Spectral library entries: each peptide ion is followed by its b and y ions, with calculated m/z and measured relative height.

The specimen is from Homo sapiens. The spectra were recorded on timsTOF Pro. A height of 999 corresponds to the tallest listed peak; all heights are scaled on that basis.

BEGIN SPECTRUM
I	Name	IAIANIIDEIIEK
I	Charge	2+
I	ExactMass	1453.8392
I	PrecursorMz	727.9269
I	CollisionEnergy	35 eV
MZ:298.213 h:407 annotation:b3
MZ:369.250 h:999 annotation:b4
MZ:389.239 h:524 annotation:y3
MZ:483.293 h:44 annotation:b5
MZ:502.324 h:245 annotation:y4
MZ:596.377 h:392 annotation:b6
MZ:631.366 h:490 annotation:y5
MZ:746.393 h:426 annotation:y6
MZ:859.477 h:646 annotation:y7
MZ:953.530 h:313 annotation:b9
MZ:972.561 h:299 annotation:y8
MZ:1066.614 h:446 annotation:b10
MZ:1086.604 h:220 annotation:y9
MZ:1157.641 h:358 annotation:y10
MZ:1270.725 h:294 annotation:y11
MZ:1341.762 h:181 annotation:y12
END SPECTRUM

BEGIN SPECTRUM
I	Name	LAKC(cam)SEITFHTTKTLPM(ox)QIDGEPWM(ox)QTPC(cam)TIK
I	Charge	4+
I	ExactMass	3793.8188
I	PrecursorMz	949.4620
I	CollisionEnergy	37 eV
MZ:689.329 h:520 annotation:b6
MZ:846.392 h:644 annotation:y14 2+
MZ:903.460 h:53 annotation:b8
MZ:1052.532 h:130 annotation:b18 2+
MZ:1109.074 h:768 annotation:b19 2+
MZ:1180.549 h:999 annotation:y9
MZ:1187.588 h:810 annotation:b10
MZ:1203.579 h:473 annotation:y20 2+
END SPECTRUM

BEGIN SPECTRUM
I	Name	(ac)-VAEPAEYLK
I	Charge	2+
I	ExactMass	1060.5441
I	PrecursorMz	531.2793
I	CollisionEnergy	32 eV
MZ:260.197 h:599 annotation:y2
MZ:423.260 h:704 annotation:y3
MZ:510.256 h:837 annotation:b5
MZ:552.303 h:999 annotation:y4
MZ:639.298 h:761 annotation:b6
MZ:802.362 h:742 annotation:b7
END SPECTRUM

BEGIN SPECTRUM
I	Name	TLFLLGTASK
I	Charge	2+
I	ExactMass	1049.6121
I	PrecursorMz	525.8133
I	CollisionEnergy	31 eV
MZ:215.139 h:111 annotation:b2
MZ:234.145 h:193 annotation:y2
MZ:305.182 h:69 annotation:y3
MZ:362.207 h:153 annotation:b3
MZ:406.230 h:142 annotation:y4
MZ:463.251 h:657 annotation:y5
MZ:475.292 h:201 annotation:b4
MZ:576.335 h:775 annotation:y6
MZ:689.419 h:687 annotation:y7
MZ:836.488 h:999 annotation:y8
MZ:949.572 h:122 annotation:y9
END SPECTRUM

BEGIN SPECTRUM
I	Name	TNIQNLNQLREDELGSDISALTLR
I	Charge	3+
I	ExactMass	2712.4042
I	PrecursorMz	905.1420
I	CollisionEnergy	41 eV
MZ:329.182 h:999 annotation:b3
MZ:389.251 h:382 annotation:y3
MZ:457.241 h:235 annotation:b4
MZ:571.283 h:678 annotation:b5
MZ:573.372 h:846 annotation:y5
MZ:598.331 h:597 annotation:b10 2+
MZ:660.404 h:326 annotation:y6
MZ:684.367 h:474 annotation:b6
MZ:720.365 h:362 annotation:b12 2+
MZ:759.886 h:464 annotation:y14 2+
MZ:773.488 h:336 annotation:y7
MZ:784.887 h:270 annotation:b13 2+
MZ:798.410 h:617 annotation:b7
MZ:837.936 h:525 annotation:y15 2+
MZ:841.429 h:469 annotation:b14 2+
MZ:888.515 h:199 annotation:y8
MZ:894.479 h:459 annotation:y16 2+
MZ:926.469 h:341 annotation:b8
MZ:958.508 h:785 annotation:y17 2+
MZ:970.969 h:576 annotation:b17 2+
MZ:975.547 h:540 annotation:y9
MZ:1015.529 h:494 annotation:y18 2+
MZ:1032.568 h:46 annotation:y10
MZ:1072.071 h:387 annotation:y19 2+
MZ:1106.546 h:443 annotation:b20 2+
MZ:1129.093 h:311 annotation:y20 2+
MZ:1193.122 h:800 annotation:y21 2+
MZ:1195.654 h:275 annotation:b10
MZ:1249.664 h:280 annotation:y22 2+
MZ:1274.695 h:326 annotation:y12
END SPECTRUM

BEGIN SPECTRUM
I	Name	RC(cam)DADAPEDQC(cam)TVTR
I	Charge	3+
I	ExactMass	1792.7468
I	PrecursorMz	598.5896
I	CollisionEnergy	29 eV
MZ:515.698 h:507 annotation:b9 2+
MZ:636.313 h:423 annotation:y5
MZ:759.801 h:999 annotation:b13 2+
MZ:764.372 h:292 annotation:y6
MZ:1008.441 h:314 annotation:y8
MZ:1030.389 h:168 annotation:b9
END SPECTRUM

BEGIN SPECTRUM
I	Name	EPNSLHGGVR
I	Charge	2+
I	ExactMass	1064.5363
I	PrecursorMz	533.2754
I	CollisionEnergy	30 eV
MZ:388.230 h:906 annotation:y4
MZ:525.289 h:999 annotation:y5
MZ:638.373 h:461 annotation:y6
MZ:678.321 h:247 annotation:b6
MZ:725.405 h:378 annotation:y7
MZ:839.448 h:138 annotation:y8
END SPECTRUM

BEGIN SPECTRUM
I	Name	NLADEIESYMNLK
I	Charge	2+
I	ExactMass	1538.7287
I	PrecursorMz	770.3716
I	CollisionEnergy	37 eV
MZ:299.171 h:792 annotation:b3
MZ:374.240 h:999 annotation:y3
MZ:414.198 h:388 annotation:b4
MZ:543.241 h:573 annotation:b5
MZ:668.344 h:453 annotation:y5
MZ:755.376 h:437 annotation:y6
MZ:785.368 h:415 annotation:b7
MZ:884.418 h:502 annotation:y7
MZ:997.502 h:491 annotation:y8
MZ:1126.545 h:328 annotation:y9
MZ:1241.572 h:240 annotation:y10
MZ:1312.609 h:339 annotation:y11
END SPECTRUM

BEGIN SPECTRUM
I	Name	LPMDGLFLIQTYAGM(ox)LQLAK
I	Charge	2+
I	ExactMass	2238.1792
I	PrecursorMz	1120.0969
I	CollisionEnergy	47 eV
MZ:331.234 h:573 annotation:y3
MZ:457.212 h:852 annotation:b4
MZ:627.317 h:827 annotation:b6
MZ:774.385 h:802 annotation:b7
MZ:776.433 h:655 annotation:y7
MZ:847.471 h:770 annotation:y8
MZ:887.470 h:516 annotation:b8
MZ:1000.554 h:475 annotation:b9
MZ:1010.534 h:999 annotation:y9
MZ:1111.582 h:753 annotation:y10
MZ:1128.612 h:393 annotation:b10
MZ:1229.660 h:369 annotation:b11
MZ:1239.640 h:516 annotation:y11
MZ:1352.724 h:679 annotation:y12
MZ:1465.808 h:647 annotation:y13
MZ:1612.877 h:434 annotation:y14
END SPECTRUM

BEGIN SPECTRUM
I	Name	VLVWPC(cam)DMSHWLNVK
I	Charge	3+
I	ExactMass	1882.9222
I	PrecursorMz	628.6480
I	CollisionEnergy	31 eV
MZ:213.160 h:418 annotation:b2
MZ:312.228 h:314 annotation:b3
MZ:360.224 h:194 annotation:y3
MZ:442.243 h:341 annotation:y7 2+
MZ:498.307 h:469 annotation:b4
MZ:659.388 h:89 annotation:y5
MZ:693.818 h:999 annotation:y11 2+
MZ:755.391 h:283 annotation:b6
MZ:786.858 h:325 annotation:y12 2+
MZ:796.446 h:240 annotation:y6
MZ:836.392 h:260 annotation:y13 2+
MZ:869.416 h:108 annotation:b14 2+
MZ:883.478 h:461 annotation:y7
MZ:1129.546 h:256 annotation:y9
MZ:1289.577 h:155 annotation:y10
END SPECTRUM